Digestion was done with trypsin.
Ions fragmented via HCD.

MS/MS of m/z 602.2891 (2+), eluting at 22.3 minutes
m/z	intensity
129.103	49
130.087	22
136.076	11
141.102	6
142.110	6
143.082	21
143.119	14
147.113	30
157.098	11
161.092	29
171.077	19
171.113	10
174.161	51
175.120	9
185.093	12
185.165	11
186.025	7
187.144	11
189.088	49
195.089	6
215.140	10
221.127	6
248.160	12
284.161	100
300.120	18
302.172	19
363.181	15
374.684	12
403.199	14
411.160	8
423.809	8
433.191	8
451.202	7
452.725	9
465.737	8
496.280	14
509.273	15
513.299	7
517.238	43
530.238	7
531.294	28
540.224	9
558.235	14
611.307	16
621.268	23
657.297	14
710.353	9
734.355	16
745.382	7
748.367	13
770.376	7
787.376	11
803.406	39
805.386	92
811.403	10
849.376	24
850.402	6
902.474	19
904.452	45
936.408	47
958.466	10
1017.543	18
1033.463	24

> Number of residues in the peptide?
The peptide has 11 residues.

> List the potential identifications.
#1 VAPSDIEEGMR | 0.99

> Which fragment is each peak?
936.408  y8
517.238  y9(2+)
1033.463  y9
849.376  y7
621.268  y5
734.355  y6
363.181  y3
143.119  a2
171.113  b2
175.120  y1

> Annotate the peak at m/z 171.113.
m/z 171.113 is labelled b2, which refers to the first 2 residues (VA), charge 1+.

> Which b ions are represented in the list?
b2.